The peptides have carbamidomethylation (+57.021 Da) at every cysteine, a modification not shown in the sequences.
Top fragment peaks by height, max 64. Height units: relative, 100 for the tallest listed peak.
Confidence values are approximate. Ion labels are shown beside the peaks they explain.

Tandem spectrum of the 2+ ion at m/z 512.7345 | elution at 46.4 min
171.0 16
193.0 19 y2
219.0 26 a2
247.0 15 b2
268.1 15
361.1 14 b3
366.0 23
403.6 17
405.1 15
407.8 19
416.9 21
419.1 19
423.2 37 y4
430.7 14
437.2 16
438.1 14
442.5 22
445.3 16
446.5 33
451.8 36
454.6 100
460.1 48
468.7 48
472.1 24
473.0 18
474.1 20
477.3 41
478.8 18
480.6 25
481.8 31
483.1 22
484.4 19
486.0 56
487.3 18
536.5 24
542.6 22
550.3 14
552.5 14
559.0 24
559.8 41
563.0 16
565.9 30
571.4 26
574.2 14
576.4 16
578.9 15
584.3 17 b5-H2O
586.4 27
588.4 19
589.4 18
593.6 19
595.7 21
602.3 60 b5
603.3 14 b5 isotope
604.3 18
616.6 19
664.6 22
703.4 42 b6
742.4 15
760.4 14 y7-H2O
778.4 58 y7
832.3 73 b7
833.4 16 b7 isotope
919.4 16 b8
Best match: DMNKITESS
Conf.: very strong, 99%
Formula: C40H69N11O18S
Share of listed intensity explained: 26%
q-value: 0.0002
Species: Schizosaccharomyces pombe
Order not shown by the fragments: D1-M2, K4-I5

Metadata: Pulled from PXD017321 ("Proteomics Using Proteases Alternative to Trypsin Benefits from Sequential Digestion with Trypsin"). The sample was prepared from Schizosaccharomyces pombe OY26. Recorded for this sample: strain: oy26; material: whole cell lysate; extract: in-gel digest with AspN. Cleaved with Asp-N. The spectra come from LTQ Orbitrap Elite, and fragmentation was by CID. Fragments were measured at unit resolution, so match them within 0.5 m/z.